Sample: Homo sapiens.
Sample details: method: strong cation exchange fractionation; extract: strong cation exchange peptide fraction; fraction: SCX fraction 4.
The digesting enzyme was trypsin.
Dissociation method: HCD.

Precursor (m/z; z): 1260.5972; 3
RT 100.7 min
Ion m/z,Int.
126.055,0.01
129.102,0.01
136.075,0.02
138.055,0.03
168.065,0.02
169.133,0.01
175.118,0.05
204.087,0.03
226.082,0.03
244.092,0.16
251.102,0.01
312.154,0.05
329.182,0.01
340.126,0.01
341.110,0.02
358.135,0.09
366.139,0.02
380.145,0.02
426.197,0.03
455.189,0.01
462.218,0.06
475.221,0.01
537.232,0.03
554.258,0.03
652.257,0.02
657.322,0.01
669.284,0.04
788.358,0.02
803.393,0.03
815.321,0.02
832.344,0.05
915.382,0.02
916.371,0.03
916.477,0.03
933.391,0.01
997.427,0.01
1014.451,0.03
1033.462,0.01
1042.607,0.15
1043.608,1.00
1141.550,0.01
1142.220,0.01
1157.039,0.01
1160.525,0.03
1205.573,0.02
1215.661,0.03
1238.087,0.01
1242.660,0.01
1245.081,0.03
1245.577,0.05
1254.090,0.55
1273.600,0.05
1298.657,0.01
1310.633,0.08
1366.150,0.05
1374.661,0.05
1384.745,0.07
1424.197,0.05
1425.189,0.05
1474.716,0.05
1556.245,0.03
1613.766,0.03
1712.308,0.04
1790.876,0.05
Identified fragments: 462.218 -> y4 | 788.358 -> y13 2+ | 1157.039 -> y20 2+ | 1205.573 -> y21 2+ +P | 1254.090 -> y22 2+ +P | 1310.633 -> y23 2+ +I | 1374.661 -> y24 2+ +Q | 1424.197 -> y25 2+ +V | 1474.716 -> y26 2+ +T | 1556.245 -> y27 2+ +Y | 1613.766 -> y28 2+ +D | 1141.550 -> y30 3+ +PV | 244.092 -> b2 +NE | 358.135 -> b3 +N | 455.189 -> b4 +P | 554.258 -> b5 +V | 669.284 -> b6 +D | 832.344 -> b7 +Y | 933.391 -> b8 +T | 1160.525 -> b10 +VQ | 1273.600 -> b11 +I | 129.102 -> y1-H2O | 1245.081 -> y22-H2O 2+ | 1245.577 -> y22-NH3 2+ | 1366.150 -> y24-NH3 2+ | 226.082 -> b2-H2O | 340.126 -> b3-H2O | 341.110 -> b3-NH3 | 537.232 -> b5-NH3 | 652.257 -> b6-NH3 | 815.321 -> b7-NH3 | 915.382 -> b8-H2O | 916.371 -> b8-NH3 | 1014.451 -> b9-H2O | 312.154 -> internal PVD | 329.182 -> internal TVQ | 380.145 -> internal DYT | 426.197 -> internal NPVD | 475.221 -> internal PVDY | 136.075 -> imm. Y
Assignment: NENPVDYTVQIPPSTTYAITPMKRPMEEDGEEK 0.90
Modified residues: none
Precursor mass error: -0.2 ppm
Explained intensity: 54%
Taxon: Homo sapiens
Precursor neutral mass: 3778.770 Da